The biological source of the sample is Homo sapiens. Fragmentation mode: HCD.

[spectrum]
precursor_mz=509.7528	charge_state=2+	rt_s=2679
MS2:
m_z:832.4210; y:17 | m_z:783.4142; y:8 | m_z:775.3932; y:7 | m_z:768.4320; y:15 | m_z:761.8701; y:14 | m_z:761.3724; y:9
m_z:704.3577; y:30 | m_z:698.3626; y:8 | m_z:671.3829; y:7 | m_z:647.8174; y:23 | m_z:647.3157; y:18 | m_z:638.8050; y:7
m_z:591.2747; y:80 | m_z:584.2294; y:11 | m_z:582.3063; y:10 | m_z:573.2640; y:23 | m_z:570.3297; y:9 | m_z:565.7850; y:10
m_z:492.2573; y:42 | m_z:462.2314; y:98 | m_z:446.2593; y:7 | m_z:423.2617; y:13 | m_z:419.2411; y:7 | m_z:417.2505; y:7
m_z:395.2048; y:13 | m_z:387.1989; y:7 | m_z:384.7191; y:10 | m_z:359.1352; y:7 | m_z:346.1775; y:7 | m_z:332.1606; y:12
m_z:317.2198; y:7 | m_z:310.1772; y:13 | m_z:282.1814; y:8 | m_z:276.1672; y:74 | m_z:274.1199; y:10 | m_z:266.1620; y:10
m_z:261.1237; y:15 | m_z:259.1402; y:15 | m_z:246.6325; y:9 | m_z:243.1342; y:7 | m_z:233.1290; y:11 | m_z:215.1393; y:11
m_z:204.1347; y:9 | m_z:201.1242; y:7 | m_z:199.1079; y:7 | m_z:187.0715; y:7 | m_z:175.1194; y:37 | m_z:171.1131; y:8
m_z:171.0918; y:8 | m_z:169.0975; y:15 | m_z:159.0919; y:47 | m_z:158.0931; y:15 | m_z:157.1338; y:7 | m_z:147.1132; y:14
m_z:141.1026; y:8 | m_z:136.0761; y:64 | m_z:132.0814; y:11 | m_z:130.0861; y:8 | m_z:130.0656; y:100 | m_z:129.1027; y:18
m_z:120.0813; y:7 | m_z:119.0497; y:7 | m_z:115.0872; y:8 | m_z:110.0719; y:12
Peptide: WGALEGETR, 0.99
Modifications: none | Calculated monoisotopic mass: 1017.4880 Da | Precursor mass error: +3.0 ppm | Bond coverage: 7 of 8 | Protein's organism: Homo sapiens
Marked peaks: 175.1194 = y_1; 276.1672 = y_2; 462.2314 = y_4; 591.2747 = y_5; 704.3577 = y_6; 775.3932 = y_7; 832.4210 = y_8; 158.0931 = y_1-NH3; 259.1402 = y_2-NH3; 387.1989 = y_3-H2O; 573.2640 = y_5-H2O; 159.0919 = Imm-W